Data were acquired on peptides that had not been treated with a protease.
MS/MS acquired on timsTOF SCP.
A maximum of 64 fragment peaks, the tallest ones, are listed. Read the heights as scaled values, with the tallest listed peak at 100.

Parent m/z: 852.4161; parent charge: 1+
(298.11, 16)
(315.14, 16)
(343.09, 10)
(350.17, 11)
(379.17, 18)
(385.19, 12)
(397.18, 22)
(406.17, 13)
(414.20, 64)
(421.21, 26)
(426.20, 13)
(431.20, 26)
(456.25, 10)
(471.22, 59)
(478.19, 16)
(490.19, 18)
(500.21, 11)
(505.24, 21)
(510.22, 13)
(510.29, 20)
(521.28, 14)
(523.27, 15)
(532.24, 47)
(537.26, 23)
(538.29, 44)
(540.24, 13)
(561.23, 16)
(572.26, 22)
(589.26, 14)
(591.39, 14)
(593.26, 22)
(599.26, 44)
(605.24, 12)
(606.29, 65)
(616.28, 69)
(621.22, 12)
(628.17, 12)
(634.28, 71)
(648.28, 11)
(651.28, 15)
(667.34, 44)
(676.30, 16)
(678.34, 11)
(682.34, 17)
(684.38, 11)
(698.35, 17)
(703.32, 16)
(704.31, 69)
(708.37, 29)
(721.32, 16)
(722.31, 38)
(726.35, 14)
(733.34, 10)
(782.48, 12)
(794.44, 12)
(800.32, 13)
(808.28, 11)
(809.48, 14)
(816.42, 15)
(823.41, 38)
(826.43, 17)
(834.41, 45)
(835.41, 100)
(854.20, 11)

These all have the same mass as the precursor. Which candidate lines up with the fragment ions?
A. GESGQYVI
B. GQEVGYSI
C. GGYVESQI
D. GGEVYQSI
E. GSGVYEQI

Option: B; peptide: GQEVGYSI. The matched b and y ions number 1 for A, 7 for B, 2 for C, 2 for D and 3 for E.

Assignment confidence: 0.99
Annotated peaks: b3+ (315.14), b4-NH3+ (397.18), b4+ (414.20), y4-H2O+ (421.21), b5+ (471.22), y5+ (538.29), a6+ (606.29), b6-H2O+ (616.28), b6+ (634.28), y6+ (667.34), b7-H2O+ (703.32), b7-NH3+ (704.31), b7+ (721.32), prec-H2O+ (834.41), prec-NH3+ (835.41)